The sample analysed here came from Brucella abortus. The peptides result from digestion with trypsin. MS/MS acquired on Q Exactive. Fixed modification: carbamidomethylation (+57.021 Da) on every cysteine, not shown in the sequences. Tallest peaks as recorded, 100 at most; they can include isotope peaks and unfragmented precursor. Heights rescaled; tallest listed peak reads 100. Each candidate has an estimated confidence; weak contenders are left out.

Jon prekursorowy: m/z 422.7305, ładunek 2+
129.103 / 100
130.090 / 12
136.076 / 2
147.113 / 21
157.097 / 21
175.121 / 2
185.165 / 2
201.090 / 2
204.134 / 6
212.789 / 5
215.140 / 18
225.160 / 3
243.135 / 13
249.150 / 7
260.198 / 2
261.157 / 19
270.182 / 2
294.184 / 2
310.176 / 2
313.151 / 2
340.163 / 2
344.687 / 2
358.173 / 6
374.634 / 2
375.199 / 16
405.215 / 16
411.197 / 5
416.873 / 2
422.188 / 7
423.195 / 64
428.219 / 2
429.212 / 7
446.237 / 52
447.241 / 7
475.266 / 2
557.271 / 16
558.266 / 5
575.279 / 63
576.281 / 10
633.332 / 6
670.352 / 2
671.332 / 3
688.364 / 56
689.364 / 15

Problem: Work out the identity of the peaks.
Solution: 129.103 a2, 147.113 y1, 157.097 b2, 204.134 y2, 215.140 internal LE-CO, 243.135 internal LE, 261.157 y3, 270.182 b3, 344.687 y7(2+), 358.173 y4-NH3, 375.199 y4, 429.212 y5-NH3, 446.237 y5, 447.241 y5 M+1, 557.271 y6-H2O, 575.279 y6, 576.281 y6 M+1, 670.352 y7-H2O, 671.332 y7-NH3, 688.364 y7, 689.364 y7 M+1

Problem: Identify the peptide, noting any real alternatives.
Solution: GVLEANGGK (firm, 99%)

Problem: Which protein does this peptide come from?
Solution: Small ribosomal subunit protein bS6 (rpsF, Q57ER2), residues 28 to 36.

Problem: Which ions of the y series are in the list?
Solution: y1, y2, y3, y4, y5, y6 and y7.